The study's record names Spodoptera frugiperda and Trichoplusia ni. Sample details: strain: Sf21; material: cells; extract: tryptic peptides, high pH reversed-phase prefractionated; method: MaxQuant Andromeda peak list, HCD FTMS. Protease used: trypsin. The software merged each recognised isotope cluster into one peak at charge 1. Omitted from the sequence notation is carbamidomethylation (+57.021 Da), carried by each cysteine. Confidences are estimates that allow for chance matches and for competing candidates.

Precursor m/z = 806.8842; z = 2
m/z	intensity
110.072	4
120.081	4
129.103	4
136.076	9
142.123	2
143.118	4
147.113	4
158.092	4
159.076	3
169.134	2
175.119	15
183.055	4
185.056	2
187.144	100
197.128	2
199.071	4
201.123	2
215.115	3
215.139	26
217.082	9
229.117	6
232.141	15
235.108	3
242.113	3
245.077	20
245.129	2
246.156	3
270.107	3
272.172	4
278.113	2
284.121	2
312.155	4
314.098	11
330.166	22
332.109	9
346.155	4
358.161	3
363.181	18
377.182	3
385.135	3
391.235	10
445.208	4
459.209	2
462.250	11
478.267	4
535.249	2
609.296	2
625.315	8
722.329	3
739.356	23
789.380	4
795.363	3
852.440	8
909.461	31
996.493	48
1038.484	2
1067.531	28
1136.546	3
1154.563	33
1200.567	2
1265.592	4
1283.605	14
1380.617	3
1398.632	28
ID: TLDESASGINYVMGR
Conf.: 99%
Formula: C67H109N19O25S
Monoisotopic mass: 1611.7563 Da
Precursor mass error: -1.5 ppm
Intensity explained: 86%
Backbone bonds with an ion: 13 of 14
Residues whose order the peaks leave open: T1-L2
Annotated peaks:
ion	m/z
a2	187.144
y9	996.493
y11	1154.563
y8	909.461
y13	1398.632
y10	1067.531
b2	215.139
y6	739.356
b3	330.166
internal DE	245.077
y3	363.181
y1	175.119
y2	232.141
y12	1283.605
internal DES-H2O	314.098
y4	462.250
Imm-Y	136.076
internal DES	332.109
internal ES	217.082
y7	852.440
y5	625.315
internal LD	229.117
y12-H2O	1265.592
b3-H2O	312.155
internal ES-H2O	199.071
y3-NH3	346.155
y1-NH3	158.092
y13-H2O	1380.617
y11-H2O	1136.546
y6-NH3	722.329
internal NYV	377.182
y2-NH3	215.115
internal SA	159.076
internal LDE	358.161
internal NY	278.113
internal LD-CO	201.123
b4	459.209
b2-H2O	197.128